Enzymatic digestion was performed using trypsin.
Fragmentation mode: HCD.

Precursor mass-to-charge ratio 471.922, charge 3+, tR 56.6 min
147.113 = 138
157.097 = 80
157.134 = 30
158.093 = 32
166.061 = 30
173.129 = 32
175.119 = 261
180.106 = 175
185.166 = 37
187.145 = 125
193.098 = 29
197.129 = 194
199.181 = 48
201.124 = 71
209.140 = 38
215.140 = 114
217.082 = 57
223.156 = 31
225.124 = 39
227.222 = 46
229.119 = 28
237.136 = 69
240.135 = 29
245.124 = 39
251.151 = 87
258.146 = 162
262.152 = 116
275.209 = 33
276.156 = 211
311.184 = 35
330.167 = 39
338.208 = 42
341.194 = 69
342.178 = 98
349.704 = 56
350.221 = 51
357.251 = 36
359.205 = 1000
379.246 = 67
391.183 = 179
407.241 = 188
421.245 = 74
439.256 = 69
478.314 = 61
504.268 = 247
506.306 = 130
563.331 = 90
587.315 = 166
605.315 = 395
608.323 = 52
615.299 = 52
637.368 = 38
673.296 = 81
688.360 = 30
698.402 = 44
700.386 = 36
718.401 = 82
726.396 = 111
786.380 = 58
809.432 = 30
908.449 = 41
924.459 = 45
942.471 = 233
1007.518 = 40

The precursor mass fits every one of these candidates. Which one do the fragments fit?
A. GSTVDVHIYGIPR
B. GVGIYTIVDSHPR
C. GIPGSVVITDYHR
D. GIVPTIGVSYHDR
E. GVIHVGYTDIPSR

GVIHVGYTDIPSR, labeled E. Looking at matched b and y ions, we get 1 for A, 2 for B, 1 for C, 1 for D and 15 for E.

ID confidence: 99%
Peak assignments:
157.097	b2
158.093	y1-NH3
175.119	y1
180.106	y3++
201.124	DI-CO internal
209.140	HV-CO internal
217.082	TD internal
223.156	IH-CO internal
229.119	DI internal
237.136	HV internal
245.124	y2-NH3
251.151	IH internal
262.152	y2
330.167	TDI internal
341.194	y3-H2O
342.178	y3-NH3
350.221	VIH internal
359.205	y3
379.246	a4
407.241	b4
478.314	a5
504.268	y9++
506.306	b5
563.331	b6
587.315	y5
688.360	y6
698.402	a7
726.396	b7
809.432	b8-H2O
908.449	y8
924.459	b9-H2O
942.471	b9
1007.518	y9